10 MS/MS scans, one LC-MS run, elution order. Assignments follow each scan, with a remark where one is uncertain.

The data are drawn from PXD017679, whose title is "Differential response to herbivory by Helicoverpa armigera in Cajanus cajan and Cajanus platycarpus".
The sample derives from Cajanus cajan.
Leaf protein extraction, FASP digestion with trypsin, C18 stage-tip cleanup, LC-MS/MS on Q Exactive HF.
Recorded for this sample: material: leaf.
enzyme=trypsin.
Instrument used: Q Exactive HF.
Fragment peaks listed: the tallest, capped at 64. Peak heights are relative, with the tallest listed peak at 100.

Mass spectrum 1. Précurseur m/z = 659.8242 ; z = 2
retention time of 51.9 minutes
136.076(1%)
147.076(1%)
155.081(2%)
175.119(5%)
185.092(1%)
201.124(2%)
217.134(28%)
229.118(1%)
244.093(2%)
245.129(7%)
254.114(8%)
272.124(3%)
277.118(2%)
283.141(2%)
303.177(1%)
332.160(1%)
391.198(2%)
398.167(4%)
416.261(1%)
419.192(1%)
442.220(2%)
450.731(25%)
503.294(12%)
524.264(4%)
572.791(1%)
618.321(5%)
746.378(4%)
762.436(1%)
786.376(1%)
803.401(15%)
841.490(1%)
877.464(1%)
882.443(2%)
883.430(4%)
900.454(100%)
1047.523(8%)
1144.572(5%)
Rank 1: ASPYPGQN(deam)SLQR
Assignment confidence: firm, 99%
Other contenders: -
Chemical formula: C56H87N17O20
Neutral mass: 1317.634 Da
What each peak is:
y1: 175.12
y2: 303.18
y3: 416.26
y4: 503.29
y5: 618.32
y6: 746.38
y7: 803.40
y8: 900.45
y8(2+): 450.73
b4: 419.19
y7-NH3: 786.38
y8-H2O: 882.44
y8-NH3: 883.43
y8-NH3(2+): 442.22
a4: 391.20
int PG: 155.08
int SP: 185.09
int SL: 201.12
int QN(deam): 244.09
int PGQ: 283.14
int PGQN(deam): 398.17
immonium Y: 136.08

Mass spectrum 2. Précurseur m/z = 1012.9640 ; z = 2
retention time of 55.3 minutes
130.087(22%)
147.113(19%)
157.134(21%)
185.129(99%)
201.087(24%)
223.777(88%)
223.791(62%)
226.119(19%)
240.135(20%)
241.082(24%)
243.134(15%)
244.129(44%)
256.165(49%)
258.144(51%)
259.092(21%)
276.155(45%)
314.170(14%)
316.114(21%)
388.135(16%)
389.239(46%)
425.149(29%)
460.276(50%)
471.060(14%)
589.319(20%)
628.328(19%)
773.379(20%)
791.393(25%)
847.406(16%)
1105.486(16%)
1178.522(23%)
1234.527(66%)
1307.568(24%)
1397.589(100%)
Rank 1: not identified
Neutral mass: 2023.913 Da

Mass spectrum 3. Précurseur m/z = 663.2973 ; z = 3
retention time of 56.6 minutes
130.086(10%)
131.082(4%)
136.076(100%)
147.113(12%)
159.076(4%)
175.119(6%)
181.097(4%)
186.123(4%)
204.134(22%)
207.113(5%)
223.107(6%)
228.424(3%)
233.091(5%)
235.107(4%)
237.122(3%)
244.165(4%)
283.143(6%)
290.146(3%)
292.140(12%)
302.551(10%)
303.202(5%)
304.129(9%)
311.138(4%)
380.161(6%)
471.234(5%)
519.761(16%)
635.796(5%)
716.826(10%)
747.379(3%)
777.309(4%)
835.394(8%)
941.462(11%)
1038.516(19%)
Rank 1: GTYSFYC(cam)APH(cam)QGAGMVGK
Assignment confidence: tentative, 40%
Other contenders: -
Neutral mass: 1986.870 Da
What each peak is:
y1: 147.11
y2: 204.13
y3: 303.20
y8: 747.38
y9: 941.46
y9(2+): 471.23
y10: 1038.52
y10(2+): 519.76
y13(2+): 716.83
b2: 159.08
y1-NH3: 130.09
y2-H2O: 186.12
b3-H2O: 304.13
a2: 131.08
int SF-CO: 207.11
int SF: 235.11
int FY-CO: 283.14
int PH(cam): 292.14
int FY: 311.14
immonium Y: 136.08

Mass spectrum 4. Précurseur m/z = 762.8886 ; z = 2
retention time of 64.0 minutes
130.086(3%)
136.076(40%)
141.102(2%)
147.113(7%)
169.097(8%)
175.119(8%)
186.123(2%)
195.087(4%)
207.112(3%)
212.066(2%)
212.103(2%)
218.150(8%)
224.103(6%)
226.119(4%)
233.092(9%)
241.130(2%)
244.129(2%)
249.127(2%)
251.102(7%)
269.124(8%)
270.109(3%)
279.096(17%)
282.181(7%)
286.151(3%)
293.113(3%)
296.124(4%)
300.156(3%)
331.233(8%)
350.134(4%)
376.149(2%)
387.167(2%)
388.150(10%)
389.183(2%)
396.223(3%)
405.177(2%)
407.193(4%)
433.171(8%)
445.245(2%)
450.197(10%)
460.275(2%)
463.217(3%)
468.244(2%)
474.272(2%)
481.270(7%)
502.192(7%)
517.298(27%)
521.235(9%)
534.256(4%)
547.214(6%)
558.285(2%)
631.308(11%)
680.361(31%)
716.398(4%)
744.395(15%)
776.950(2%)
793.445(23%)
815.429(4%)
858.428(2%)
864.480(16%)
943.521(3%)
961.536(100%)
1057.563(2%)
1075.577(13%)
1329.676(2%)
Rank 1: FEKNPDLYGELAK as its M+1 isotope
Assignment confidence: good, 90%
Other contenders: FEKN(deam)PDLYGELAK - speculative, 5%
Chemical formula: C70H106N16O22
Protein match: Carbonic anhydrase (KK1_012447, A0A151TGL4)
Neutral mass: 1523.763 Da (M+1 peak)
What each peak is, assuming the first:
y1: 147.11
y2: 218.15
y3: 331.23
y4: 460.28
y5: 517.30
y6: 680.36
y7: 793.45
y1-NH3: 130.09
a2: 249.13
int GEL: 300.16
int YGE: 350.13
int LYGE: 463.22
immonium Y: 136.08

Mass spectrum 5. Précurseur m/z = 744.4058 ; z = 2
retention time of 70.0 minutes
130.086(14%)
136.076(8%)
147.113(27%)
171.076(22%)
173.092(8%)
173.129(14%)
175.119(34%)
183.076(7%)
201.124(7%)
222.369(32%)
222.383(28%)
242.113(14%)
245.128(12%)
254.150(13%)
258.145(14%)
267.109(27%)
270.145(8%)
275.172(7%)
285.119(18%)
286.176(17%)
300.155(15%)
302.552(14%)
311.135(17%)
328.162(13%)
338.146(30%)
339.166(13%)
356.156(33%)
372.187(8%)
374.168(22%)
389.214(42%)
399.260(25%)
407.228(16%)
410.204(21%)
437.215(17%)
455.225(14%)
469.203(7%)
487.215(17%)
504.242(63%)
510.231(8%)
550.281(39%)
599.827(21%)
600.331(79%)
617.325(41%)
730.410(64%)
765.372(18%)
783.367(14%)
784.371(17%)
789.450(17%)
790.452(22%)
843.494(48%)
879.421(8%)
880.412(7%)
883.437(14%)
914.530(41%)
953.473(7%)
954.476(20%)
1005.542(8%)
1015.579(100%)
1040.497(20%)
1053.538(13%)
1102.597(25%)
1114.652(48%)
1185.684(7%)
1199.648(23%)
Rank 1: GGSTAVTAILIN(deam)NQK
Assignment confidence: firm, 98%
Other contenders: -
Chemical formula: C63H110N18O23
Protein match: protein-serine/threonine phosphatase (KK1_022968, A0A151T0P9)
Neutral mass: 1486.797 Da
What each peak is:
y1: 147.11
y2: 275.17
y3: 389.21
y4: 504.24
y5: 617.33
y6: 730.41
y7: 843.49
y8: 914.53
y9: 1015.58
y10: 1114.65
y11: 1185.68
b5: 374.17
y1-NH3: 130.09
y2-NH3: 258.15
y3-NH3: 372.19
y4-NH3: 487.22
b4-H2O: 285.12
b5-H2O: 356.16
b6-H2O: 455.23
int TA: 173.09
int VT-CO: 173.13
int VT: 201.12
int TAI: 286.18
int TAIL: 399.26

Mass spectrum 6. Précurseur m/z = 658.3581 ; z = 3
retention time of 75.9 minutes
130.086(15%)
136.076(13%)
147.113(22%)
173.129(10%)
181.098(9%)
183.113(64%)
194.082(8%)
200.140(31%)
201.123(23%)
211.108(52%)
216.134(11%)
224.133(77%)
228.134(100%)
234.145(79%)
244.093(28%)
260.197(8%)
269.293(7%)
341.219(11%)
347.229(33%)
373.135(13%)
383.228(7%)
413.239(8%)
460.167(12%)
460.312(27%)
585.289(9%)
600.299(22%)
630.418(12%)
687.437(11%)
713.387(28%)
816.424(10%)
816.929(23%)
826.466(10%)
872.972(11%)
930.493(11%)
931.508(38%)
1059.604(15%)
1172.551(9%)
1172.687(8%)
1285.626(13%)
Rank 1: LNLSENELKDEGAVLISK as its M+1 isotope
Assignment confidence: firm, 99%
Other contenders: -
Chemical formula: C85H146N22O31
Protein match: RAN GTPase-activating protein 1 (KK1_006847, A0A151U4C5)
Neutral mass: 1972.052 Da (M+1 peak)
What each peak is:
y1: 147.11
y2: 234.15
y3: 347.23
y4: 460.31
y6: 630.42
y7: 687.44
y9: 931.51
y10: 1059.60
y11: 1172.69
y15(2+): 816.42
y16(2+): 872.97
b2: 228.13
b3: 341.22
b11: 1285.63
y1-NH3: 130.09
y2-H2O: 216.13
b2-NH3: 211.11
a2: 200.14
int LS-CO: 173.13
int LS-H2O: 183.11
int LS: 201.12
int EN: 244.09
int ENE: 373.14
int SENE: 460.17
y15(2+) iso1: 816.93

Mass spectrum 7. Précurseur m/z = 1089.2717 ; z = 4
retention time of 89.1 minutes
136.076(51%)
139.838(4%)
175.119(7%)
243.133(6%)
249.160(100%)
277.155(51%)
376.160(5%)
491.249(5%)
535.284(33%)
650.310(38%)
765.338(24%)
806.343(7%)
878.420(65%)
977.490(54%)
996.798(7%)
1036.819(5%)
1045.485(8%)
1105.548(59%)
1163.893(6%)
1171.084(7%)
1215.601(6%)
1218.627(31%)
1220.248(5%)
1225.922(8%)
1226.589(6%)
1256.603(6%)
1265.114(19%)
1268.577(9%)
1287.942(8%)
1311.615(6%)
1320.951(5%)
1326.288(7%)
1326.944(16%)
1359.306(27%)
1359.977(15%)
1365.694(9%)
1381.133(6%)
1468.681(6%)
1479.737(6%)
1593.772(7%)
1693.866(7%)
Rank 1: YIVDGEWTC(cam)NKDELVTSPNKDGHVNNFIQVLDDSSSVR as its M+3 isotope
Assignment confidence: good, 85%
Other contenders: -
Chemical formula: C187H288N52O66S
Protein match: Dual specificity protein phosphatase 4 (KK1_023066, A0A151T0U4)
Neutral mass: 4353.058 Da (M+3 peak)
What each peak is:
y1: 175.12
y5: 535.28
y6: 650.31
y7: 765.34
y8: 878.42
y9: 977.49
y10: 1105.55
y11: 1218.63
y12: 1365.69
y13: 1479.74
y14: 1593.77
y21(2+): 1171.08
y23(2+): 1265.11
b2: 277.16
b4: 491.25
b36(3+): 1359.98
y23-NH3(2+): 1256.60
b18-H2O(2+): 1045.49
a2: 249.16
int EL: 243.13
int NNF: 376.16
immonium Y: 136.08

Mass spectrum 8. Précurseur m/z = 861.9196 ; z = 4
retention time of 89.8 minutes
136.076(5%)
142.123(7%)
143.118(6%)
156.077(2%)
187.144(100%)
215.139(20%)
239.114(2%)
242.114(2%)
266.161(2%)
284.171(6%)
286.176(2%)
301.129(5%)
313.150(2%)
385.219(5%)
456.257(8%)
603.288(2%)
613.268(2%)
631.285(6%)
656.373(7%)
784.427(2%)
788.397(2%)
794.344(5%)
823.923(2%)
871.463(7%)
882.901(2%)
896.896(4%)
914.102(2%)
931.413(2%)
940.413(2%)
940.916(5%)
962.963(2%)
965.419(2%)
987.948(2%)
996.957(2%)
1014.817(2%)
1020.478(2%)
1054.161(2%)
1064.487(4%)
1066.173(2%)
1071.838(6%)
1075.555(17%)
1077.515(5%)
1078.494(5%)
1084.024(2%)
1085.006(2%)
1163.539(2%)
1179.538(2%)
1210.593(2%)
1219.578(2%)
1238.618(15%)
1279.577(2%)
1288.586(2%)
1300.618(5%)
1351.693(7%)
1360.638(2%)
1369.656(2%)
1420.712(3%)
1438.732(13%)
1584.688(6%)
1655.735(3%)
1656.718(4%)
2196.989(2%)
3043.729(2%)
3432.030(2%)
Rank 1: unassigned
Neutral mass: 3443.649 Da

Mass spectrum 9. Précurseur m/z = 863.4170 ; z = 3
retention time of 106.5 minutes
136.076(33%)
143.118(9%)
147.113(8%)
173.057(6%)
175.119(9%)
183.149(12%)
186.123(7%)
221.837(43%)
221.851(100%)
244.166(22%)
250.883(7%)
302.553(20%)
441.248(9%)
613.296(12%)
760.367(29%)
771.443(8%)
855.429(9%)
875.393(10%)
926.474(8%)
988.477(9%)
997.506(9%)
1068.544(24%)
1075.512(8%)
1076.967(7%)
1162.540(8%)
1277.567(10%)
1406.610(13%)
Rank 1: GKPNSSQGVAAAIEDSSIDFGDFFK as its M+1 isotope
Assignment confidence: firm, 99%
Other contenders: -
Chemical formula: C114H171N29O40
Protein match: CpSecY (KK1_039508, A0A151R995)
Neutral mass: 2587.229 Da (M+1 peak)
What each peak is:
y1: 147.11
y3: 441.25
y5: 613.30
y6: 760.37
y7: 875.39
y8: 988.48
y9: 1075.51
y10: 1162.54
y11: 1277.57
y12: 1406.61
b2: 186.12
b9: 855.43
b10: 926.47
b11: 997.51
b12: 1068.54

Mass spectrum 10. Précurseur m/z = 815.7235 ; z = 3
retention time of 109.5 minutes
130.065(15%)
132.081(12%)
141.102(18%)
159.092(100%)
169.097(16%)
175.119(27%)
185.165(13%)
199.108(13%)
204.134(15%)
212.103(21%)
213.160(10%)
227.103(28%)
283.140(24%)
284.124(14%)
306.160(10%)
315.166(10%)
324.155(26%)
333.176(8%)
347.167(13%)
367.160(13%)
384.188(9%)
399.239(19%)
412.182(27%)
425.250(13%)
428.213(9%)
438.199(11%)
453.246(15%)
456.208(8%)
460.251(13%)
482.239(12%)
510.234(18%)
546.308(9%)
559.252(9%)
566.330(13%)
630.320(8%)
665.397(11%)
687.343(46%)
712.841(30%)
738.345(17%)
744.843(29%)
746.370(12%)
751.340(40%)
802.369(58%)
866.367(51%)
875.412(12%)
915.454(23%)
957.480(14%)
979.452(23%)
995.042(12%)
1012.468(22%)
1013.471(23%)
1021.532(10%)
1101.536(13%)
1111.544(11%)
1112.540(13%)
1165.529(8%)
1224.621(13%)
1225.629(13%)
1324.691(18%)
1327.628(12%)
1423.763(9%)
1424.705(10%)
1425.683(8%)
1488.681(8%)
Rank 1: not identified
Neutral mass: 2444.149 Da